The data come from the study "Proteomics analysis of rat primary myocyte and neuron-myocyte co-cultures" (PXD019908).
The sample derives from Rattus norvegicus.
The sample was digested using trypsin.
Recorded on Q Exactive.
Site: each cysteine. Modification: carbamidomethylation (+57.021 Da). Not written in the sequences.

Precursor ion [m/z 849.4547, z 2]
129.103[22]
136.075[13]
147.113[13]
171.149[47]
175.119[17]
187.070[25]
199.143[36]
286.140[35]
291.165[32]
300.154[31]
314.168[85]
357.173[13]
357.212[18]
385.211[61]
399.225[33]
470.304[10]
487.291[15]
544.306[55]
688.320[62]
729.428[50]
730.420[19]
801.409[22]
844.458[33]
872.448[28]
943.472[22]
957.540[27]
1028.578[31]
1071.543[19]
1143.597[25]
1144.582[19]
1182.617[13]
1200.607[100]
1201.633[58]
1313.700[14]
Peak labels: {"y13": 1200.607, "b3": 314.168, "b4": 385.211, "y6": 544.306, "y8": 729.428, "a2": 171.149, "b2": 199.143, "internal VDA": 286.140, "y9": 844.458, "internal VDAL": 399.225, "y3": 291.165, "internal DAL": 300.154, "y11": 1028.578, "y10": 957.540, "y12": 1143.597, "internal DA": 187.070, "y1-18": 129.103, "a4": 357.212, "y5": 487.291, "y14": 1313.700, "y1": 147.113, "y13-18": 1182.617}
Candidate peptides:
* VVDALGN(deam)AIDGKGPVGSK [99%]
Chemical formula: C73H124N20O26 | Mass error: -2.8 ppm | Explained intensity: 73% | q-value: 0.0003